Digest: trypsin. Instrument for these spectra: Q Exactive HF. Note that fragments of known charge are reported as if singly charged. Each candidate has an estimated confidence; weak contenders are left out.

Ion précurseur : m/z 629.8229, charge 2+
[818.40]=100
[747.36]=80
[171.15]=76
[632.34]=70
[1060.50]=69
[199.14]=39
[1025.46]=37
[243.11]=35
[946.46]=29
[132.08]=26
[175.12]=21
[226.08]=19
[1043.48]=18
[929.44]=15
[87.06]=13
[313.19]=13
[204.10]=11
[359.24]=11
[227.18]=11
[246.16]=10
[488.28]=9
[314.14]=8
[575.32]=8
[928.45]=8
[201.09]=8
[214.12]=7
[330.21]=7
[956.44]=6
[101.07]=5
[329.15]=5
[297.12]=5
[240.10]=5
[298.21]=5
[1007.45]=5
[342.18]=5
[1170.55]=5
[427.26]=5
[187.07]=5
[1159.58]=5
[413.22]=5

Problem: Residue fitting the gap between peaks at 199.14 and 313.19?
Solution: Delta = 114.05; match: asparagine (N) (residue mass 114.04).

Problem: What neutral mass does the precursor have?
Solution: A neutral mass of 1257.631 Da follows from (m/z − 1.00728) × 2.

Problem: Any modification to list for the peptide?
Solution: The answer is no.

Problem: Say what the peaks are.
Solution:
- y1+, 175.12
- y2+, 246.16
- y3+, 359.24
- y4+, 488.28
- y5+, 575.32
- y6+, 632.34
- y7+, 747.36
- y8+, 818.40
- y9+, 946.46
- y10+, 1060.50
- y11+, 1159.58
- b2+, 199.14
- b3+, 313.19
- y9-H2O+, 928.45
- y9-NH3+, 929.44
- y10-NH3+, 1043.48
- a2+, 171.15
- internal AD, 187.07
- internal VN, 214.12
- internal NQ, 243.11
- internal NQA, 314.14
- internal VNQ, 342.18
- internal VNQA, 413.22
- immonium N, 87.06
- immonium Q, 101.07

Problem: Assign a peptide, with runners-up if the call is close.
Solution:
#1 VVNQADGSELAR (confidence 99%)

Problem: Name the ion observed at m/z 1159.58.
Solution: m/z 1159.58 is due to y11+, that is, the last 11 residues (VNQADGSELAR), charge 1+.

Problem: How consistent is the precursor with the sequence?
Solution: The calculated m/z equals 629.8229; accordingly, the error equals -0.1 ppm.

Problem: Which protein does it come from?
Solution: General stress protein 16U (yceD9, A0ABY3ZC75), residues 130 to 141.